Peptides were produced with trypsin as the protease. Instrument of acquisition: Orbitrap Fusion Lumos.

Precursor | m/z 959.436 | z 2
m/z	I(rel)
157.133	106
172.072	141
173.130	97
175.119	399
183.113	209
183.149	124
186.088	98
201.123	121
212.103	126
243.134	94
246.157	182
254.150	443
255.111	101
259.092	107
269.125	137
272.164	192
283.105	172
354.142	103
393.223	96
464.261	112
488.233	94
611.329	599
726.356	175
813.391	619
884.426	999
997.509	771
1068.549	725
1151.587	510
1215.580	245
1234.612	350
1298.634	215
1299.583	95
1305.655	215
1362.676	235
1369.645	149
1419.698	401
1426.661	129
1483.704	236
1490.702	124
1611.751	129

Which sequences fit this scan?
1. GNAGAGGAM[+15.9949]M[+15.9949]ALASDFAFAR	confident, 99%

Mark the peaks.
172.072  b2+
175.119  y1+
186.088  int. NA
246.157  y2+
283.105  b4-NH3+
354.142  b5-NH3+
393.223  y3+
464.261  y4+
611.329  y5+
726.356  y6+
813.391  y7+
884.426  y8+
997.509  y9+
1068.549  y10+
1151.587  y11-CH4SO+
1215.580  y11+
1483.704  y15-CH4SO+
1611.751  y17-CH4SO+

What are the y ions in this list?
y1, y2, y3, y4, y5, y6, y7, y8, y9, y10 and y11.

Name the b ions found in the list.
b2.

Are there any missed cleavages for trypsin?
None present.

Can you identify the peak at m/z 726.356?
The peak at m/z 726.356 is y6+: the last 6 residues (DFAFAR), charge 1+.